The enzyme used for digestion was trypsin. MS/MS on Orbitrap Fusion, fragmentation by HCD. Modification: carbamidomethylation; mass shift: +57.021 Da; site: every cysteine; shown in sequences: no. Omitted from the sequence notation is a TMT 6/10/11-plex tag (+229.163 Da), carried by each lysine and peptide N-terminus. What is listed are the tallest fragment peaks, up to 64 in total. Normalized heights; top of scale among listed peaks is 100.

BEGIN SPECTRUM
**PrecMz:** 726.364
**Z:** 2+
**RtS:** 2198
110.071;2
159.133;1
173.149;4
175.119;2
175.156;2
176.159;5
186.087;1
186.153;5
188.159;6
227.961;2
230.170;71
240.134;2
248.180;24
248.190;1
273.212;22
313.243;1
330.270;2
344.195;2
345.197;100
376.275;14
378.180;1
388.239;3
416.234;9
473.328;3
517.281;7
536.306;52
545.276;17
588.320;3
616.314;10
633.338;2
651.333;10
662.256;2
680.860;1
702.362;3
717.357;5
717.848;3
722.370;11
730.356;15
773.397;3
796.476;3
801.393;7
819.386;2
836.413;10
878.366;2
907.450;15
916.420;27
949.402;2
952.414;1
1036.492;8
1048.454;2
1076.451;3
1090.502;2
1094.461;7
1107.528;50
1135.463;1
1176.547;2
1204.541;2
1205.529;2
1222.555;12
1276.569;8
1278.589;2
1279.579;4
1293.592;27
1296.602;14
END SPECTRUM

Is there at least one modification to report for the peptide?
Yes, the peptide has deamidation on N1.

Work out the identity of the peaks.
345.197  b1
230.170  intact tag
536.306  y2
1107.528  y8
916.420  b7
545.276  b3
730.356  b5
907.450  y6
376.275  y1
722.370  y4
651.333  y3
616.314  b4
836.413  y5
416.234  b2
1036.492  y7
801.393  b6
517.281  a3
717.357  precursor-H2O++
773.397  a6
588.320  a4
1076.451  b8
702.362  a5
717.848  precursor-NH3++
388.239  a2
1090.502  y8-NH3
819.386  y5-NH3
1048.454  a8
186.087  internal AN

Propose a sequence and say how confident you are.
  N[+0.9840]AEANADCK, probability 99%

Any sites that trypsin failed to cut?
Zero.

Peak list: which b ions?
b1, b2, b3, b4, b5, b6, b7 and b8.

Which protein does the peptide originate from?
Large ribosomal subunit protein uL22 (RpL17, Q9W3W8), residues 97 to 105.

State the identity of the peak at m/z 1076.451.
m/z 1076.451 = b8; the first 8 residues (NAEANADC), charge 1+.